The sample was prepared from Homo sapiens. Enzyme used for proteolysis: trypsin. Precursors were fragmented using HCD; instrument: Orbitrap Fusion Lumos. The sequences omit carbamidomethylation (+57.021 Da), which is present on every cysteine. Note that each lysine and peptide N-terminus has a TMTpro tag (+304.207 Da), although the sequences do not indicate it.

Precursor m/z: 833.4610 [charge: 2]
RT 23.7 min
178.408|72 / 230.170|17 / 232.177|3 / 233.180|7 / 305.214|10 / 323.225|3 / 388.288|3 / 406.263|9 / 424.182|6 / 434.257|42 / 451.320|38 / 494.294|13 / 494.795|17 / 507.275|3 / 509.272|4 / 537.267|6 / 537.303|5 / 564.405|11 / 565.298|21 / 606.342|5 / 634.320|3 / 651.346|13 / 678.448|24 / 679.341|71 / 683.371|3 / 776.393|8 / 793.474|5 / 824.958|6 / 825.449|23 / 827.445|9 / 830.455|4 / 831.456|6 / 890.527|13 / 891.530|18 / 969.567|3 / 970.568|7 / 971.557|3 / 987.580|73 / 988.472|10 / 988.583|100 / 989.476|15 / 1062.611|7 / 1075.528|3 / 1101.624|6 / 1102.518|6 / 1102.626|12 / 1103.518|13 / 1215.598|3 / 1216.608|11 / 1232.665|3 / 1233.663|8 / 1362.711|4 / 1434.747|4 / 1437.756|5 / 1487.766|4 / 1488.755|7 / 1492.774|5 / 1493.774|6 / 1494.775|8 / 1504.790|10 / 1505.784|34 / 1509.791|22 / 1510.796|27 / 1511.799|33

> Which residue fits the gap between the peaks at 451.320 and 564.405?
Peak-to-peak difference 113.085; matches leucine or isoleucine (L/I), residue mass 113.084.

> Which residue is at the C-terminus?
K = lysine.

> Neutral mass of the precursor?
1664.907 Da, obtained as 2 × (m/z − 1.00728).

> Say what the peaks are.
451.320 y1 +K | 564.405 y2 +I | 678.448 y3 +N | 793.474 y4 +D | 890.527 y5 +P | 987.580 y6 +P | 494.294 y6++ | 1101.624 y7 +N | 1232.665 y8 +M | 434.257 b1 +E | 565.298 b2 +M | 679.341 b3 +N | 776.393 b4 +P | 988.472 b6 +PD | 1102.518 b7 +N | 1215.598 b8 +I | 969.567 y6-H2O | 406.263 a1 | 537.303 a2 | 651.346 a3 | 424.182 NPPD internal | 537.267 PPDNI internal | 305.214 cleaved tag

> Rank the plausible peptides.
EMNPPDNIK, 99%